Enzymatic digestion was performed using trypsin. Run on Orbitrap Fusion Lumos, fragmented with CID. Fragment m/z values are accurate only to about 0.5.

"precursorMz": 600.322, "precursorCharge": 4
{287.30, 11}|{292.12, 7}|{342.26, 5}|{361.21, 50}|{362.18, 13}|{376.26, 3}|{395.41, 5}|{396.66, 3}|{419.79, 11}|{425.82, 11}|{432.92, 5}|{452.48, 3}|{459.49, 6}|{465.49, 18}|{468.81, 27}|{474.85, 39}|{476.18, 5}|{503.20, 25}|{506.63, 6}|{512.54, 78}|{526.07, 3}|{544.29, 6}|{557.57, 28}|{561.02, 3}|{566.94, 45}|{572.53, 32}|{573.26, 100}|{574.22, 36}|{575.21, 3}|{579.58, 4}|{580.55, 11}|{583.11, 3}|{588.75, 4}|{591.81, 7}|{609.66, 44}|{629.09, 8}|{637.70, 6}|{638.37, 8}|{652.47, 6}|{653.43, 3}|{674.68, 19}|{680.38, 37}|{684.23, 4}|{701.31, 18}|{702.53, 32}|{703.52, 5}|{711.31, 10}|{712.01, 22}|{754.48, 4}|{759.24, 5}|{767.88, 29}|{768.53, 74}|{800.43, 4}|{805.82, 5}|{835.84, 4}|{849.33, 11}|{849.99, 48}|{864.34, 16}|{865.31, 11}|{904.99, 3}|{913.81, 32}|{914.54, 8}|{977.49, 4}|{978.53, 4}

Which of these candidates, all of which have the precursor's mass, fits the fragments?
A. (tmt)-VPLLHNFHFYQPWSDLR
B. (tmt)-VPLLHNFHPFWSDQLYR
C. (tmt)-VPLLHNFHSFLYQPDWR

The answer is C, (tmt)-VPLLHNFHSFLYQPDWR. A count of matched b and y ions gives 10 for A, 11 for B and 27 for C.

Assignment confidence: 0.99
Ion assignments: {"y4": 573.26, "b11+++": 512.54, "y2": 361.21, "b12+++": 566.94, "b13+++": 609.66, "b10+++": 474.85, "b15+++": 680.38, "y4 M+1": 574.22, "b13++": 913.81, "b10-H2O++": 702.53, "b11++": 767.88, "y5": 701.31, "y6": 864.34, "y2 M+1": 362.18, "y4++": 287.30, "y6 M+1": 865.31, "b9+++": 425.82, "b12++": 849.33, "b10++": 711.31, "b9-H2O++": 629.09, "b4": 652.47, "y3": 476.18, "y7": 977.49}